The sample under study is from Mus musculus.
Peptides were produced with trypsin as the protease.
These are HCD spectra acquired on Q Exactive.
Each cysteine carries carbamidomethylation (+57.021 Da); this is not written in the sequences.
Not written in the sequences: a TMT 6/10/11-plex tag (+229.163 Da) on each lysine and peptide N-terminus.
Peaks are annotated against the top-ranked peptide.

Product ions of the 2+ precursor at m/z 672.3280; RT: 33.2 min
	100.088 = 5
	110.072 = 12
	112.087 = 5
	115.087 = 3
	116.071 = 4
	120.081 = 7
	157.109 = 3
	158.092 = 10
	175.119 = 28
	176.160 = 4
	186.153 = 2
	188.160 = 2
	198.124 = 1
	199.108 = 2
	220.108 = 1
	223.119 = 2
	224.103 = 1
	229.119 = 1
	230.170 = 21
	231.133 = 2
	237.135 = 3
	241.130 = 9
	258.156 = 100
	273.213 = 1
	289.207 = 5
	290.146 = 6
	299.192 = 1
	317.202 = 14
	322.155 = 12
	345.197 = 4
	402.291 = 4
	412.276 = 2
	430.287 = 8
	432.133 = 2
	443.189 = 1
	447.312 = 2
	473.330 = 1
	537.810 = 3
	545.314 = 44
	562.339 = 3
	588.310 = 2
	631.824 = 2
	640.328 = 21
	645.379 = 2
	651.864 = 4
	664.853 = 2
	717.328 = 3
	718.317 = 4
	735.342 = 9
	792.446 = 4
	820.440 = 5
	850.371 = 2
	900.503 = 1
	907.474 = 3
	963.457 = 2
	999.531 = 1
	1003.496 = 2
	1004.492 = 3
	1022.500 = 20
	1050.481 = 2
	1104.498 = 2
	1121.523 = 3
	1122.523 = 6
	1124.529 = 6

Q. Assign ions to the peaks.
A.
mz,ion
258.156,y2-CH4SO
545.314,b3
175.119,y1
640.328,p-CH4SO²⁺
230.170,tag ion
1022.500,b7
317.202,b1
322.155,y2
158.092,y1-NH3
735.342,y6-CH4SO
430.287,b2
120.081,Imm-F
112.087,Imm-R-NH3
289.207,a1
820.440,b5
792.446,a5
402.291,a2
157.109,y1-H2O
907.474,b6
1004.492,b7-H2O
850.371,y7-CH4SO
412.276,b2-H2O
963.457,y8-CH4SO

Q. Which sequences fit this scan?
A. {"SLDQFSDM(+15.99)R": "99%"}

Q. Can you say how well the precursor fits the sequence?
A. m/z calculated: 672.3268. Resulting error: +1.8 ppm.

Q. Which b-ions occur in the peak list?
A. b1, b2, b3, b5, b6 and b7.